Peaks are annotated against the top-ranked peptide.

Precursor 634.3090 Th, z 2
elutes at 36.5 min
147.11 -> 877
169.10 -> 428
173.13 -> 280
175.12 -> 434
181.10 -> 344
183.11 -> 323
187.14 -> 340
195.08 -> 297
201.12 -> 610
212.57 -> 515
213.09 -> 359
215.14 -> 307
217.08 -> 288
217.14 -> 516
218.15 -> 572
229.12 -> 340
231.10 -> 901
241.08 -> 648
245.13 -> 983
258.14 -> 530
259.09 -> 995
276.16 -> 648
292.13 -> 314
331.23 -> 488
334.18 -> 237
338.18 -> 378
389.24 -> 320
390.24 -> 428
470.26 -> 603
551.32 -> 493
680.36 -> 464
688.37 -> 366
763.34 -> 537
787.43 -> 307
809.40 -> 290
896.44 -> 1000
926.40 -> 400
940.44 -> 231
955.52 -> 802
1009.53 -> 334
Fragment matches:
y1 +K	147.11
y2 +A	218.15
y3 +L	331.23
y5 +GY	551.32
y6 +E	680.36
y7 +E	809.40
y8 +S	896.44
y9 +L	1009.53
b2 +EE	259.09
y2-NH3	201.12
b2-H2O	241.08
a2	231.10
GYL internal	334.18
Sequence: EELSEEGYLAK, probability 0.99
Modifications: none
Elemental formula: C55H86N12O22
Monoisotopic mass: 1266.5980 Da
Matched intensity: 41%
Backbone bonds with an ion: 8 of 10
Protein: DNA (cytosine-5)-methyltransferase 1 (DNMT1, P26358)
Protein's organism: Homo sapiens
Measured neutral mass: 1266.603 Da
Order not fixed by the main ion series: G7-Y8

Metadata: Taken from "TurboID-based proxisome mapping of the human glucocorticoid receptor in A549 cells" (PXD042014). Taxonomy: Homo sapiens. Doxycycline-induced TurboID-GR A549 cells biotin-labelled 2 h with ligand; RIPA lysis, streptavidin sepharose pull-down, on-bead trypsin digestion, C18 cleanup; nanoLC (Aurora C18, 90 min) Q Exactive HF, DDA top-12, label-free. Sample details: strain: A549; material: cells; extract: streptavidin pull-down of biotinylated proteins. Cleavage enzyme: trypsin. Instrument = Q Exactive HF; fragmentation = HCD.